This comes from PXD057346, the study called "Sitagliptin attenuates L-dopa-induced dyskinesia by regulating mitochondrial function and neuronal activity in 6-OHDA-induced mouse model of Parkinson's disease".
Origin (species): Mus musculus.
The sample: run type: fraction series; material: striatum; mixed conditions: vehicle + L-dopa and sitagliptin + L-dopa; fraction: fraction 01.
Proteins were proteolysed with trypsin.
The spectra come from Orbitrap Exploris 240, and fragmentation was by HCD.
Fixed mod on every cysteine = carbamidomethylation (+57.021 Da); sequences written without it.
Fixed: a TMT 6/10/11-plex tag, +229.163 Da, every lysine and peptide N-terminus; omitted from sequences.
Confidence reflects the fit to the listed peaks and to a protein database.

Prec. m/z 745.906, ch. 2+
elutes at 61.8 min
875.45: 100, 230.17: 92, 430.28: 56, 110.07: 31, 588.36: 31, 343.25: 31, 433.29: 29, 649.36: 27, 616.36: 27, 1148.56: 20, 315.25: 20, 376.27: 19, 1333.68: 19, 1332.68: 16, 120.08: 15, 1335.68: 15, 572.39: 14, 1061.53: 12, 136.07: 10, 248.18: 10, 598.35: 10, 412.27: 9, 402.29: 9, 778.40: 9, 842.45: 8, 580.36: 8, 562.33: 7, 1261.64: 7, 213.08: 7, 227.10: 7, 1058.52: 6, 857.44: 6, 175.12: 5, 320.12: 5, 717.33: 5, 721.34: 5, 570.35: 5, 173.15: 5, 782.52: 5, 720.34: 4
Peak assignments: 376.27 is y1, 433.29 is y2, 562.33 is y3, 649.36 is y4, 778.40 is y5, 875.45 is y6, 1061.53 is y7, 1148.56 is y8, 343.25 is b1, 430.28 is b2, 616.36 is b3, 842.45 is b5, 1058.52 is b7, 857.44 is y6-H2O, 412.27 is b2-H2O, 598.35 is b3-H2O, 315.25 is a1, 402.29 is a2, 588.36 is a3, 227.10 is int(PE), 230.17 is cleaved tag
Top candidate: LSWPESEGK
Chance of being right: 0.99
PTMs: only the fixed ones
Formula: C62[13C]8H109N13[15N]2O20
Calculated monoisotopic mass: 1489.8182 Da
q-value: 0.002
Species: Mus musculus